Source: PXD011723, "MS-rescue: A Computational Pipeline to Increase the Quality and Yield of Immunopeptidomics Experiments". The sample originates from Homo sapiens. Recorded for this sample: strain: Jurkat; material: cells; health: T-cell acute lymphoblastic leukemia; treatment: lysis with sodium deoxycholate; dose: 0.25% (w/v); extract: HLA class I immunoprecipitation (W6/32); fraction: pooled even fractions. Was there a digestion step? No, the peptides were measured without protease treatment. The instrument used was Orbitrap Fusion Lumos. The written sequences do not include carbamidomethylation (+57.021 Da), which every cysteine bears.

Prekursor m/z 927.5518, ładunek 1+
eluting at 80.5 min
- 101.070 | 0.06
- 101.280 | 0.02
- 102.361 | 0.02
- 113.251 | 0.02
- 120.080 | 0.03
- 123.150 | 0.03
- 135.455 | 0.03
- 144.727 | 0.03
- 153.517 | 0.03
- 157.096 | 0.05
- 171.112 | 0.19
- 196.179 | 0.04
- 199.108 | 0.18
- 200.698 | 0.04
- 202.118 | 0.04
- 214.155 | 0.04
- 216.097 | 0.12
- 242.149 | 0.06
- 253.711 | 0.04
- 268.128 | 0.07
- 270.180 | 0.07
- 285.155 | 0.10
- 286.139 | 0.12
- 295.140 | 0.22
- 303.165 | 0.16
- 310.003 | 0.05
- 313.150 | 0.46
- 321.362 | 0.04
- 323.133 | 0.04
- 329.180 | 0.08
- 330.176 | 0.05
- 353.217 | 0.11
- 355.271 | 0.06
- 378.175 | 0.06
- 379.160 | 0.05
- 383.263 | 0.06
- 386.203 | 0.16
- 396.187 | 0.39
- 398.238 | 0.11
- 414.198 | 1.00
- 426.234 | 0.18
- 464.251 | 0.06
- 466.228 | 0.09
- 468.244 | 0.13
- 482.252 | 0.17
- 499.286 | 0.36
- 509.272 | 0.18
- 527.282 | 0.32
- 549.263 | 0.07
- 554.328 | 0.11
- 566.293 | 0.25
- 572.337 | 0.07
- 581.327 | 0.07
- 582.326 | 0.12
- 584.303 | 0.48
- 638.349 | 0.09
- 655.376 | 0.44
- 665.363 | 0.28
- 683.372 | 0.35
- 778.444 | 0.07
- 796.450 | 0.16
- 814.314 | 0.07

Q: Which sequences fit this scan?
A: TPSQIGVIL - 0.99

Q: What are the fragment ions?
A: 199.108 is b2, 286.139 is b3, 414.198 is b4, 527.282 is b5, 584.303 is b6, 683.372 is b7, 796.450 is b8, 383.263 is y4-18, 396.187 is b4-18, 509.272 is b5-18, 566.293 is b6-18, 665.363 is b7-18, 778.444 is b8-18, 171.112 is a2, 386.203 is a4, 499.286 is a5, 655.376 is a7, 157.096 is int. GV, 214.155 is int. QI-28, 216.097 is int. SQ, 242.149 is int. QI, 270.180 is int. IGV, 295.140 is int. PSQ-18, 313.150 is int. PSQ, 329.180 is int. SQI, 398.238 is int. QIGV, 426.234 is int. PSQI, 582.326 is int. PSQIGV, 101.070 is immonium Q

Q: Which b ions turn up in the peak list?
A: b2, b3, b4, b5, b6, b7 and b8.

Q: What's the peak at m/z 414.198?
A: Identity of m/z 414.198: b4 - the first 4 residues (TPSQ), charge 1+.

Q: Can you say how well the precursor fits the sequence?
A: Since the calculated m/z is 927.5510, the error works out to +0.9 ppm.